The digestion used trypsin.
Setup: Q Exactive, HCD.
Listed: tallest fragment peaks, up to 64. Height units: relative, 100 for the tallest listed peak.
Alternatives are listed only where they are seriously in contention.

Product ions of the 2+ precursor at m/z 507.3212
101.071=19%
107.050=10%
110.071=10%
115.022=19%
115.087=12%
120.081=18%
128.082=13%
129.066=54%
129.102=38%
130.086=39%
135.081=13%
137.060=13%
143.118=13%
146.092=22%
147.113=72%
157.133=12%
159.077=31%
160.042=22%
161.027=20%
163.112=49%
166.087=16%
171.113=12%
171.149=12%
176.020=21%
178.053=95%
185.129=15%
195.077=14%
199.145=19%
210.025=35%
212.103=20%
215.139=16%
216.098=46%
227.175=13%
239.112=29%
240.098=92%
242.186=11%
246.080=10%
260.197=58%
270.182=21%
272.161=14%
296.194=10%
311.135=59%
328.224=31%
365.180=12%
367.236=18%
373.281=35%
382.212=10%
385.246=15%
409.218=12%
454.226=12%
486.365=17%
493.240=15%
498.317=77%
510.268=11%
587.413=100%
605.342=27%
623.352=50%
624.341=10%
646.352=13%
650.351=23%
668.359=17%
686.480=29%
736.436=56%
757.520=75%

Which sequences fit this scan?
QQAVTLLLK (prob. 99%)

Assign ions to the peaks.
a1 101.07, y1-18 129.10, y1-17 130.09, internal AV-28 143.12, y1 147.11, internal AV 171.11, internal TL 215.14, internal LL 227.18, b2-18 239.11, b2-17 240.10, y2-18 242.19, y2 260.20, internal AVT 272.16, b3-17 311.14, internal TLL 328.22, y3 373.28, internal AVTL 385.25, b4-18 409.22, y4 486.37, p-18(2+) 498.32, b5-18 510.27, y5 587.41, b6-18 623.35, b6-17 624.34, y6 686.48, b7-18 736.44, y7 757.52

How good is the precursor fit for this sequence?
That is an error of -0.2 ppm, since the calculated m/z is 507.3213.

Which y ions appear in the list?
y1, y2, y3, y4, y5, y6 and y7.